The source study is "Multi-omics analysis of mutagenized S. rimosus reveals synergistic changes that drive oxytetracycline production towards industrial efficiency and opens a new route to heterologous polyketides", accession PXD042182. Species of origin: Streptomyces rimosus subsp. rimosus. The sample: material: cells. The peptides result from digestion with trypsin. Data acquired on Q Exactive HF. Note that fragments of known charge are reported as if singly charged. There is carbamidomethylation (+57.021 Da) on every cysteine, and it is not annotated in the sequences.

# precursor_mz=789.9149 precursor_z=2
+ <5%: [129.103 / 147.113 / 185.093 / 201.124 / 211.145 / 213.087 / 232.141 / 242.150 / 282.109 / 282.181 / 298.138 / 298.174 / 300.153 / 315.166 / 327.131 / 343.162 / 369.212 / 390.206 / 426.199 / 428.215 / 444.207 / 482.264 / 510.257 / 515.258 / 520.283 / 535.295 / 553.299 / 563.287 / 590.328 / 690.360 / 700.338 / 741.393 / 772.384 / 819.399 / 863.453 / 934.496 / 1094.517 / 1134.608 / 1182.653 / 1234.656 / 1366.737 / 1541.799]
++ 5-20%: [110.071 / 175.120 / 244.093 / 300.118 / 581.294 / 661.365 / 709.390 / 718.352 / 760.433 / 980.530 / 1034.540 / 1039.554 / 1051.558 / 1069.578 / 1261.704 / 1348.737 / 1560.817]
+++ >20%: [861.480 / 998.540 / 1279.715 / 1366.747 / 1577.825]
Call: PDSPLAHTVASLQSR
Confidence: 0.99
Modified residues: none; Molecular formula: C67H111N21O23; Calculated monoisotopic mass: 1577.8162 Da; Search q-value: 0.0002; Protein match: Succinyl-diaminopimelate desuccinylase (dapE5, A0ABY3ZD73); Residues: 2-16; Observed mass: 1577.815 Da; Order taken from the database: S11-L12, Q13-S14
Annotation:
ion	m/z
imm(H)	110.071
y1	175.120
a2	185.093
int(TV)	201.124
int(PL)	211.145
b2	213.087
int(LQ)	242.150
b3-H2O	282.109
int(PLA)	282.181
int(SPL)	298.174
b3	300.118
int(SPLA)	369.212
y3	390.206
a5	482.264
b5	510.257
y10++	535.295
a6	553.299
b6-H2O	563.287
b6	581.294
y5	590.328
y6	661.365
a7	690.360
b7-H2O	700.338
b7	718.352
y14++	741.393
y7	760.433
b8	819.399
y8	861.480
y9-H2O	980.530
y9	998.540
y10-H2O	1051.558
y10	1069.578
y11	1182.653
y12-H2O	1261.704
y12	1279.715
y13-H2O	1348.737
y13	1366.747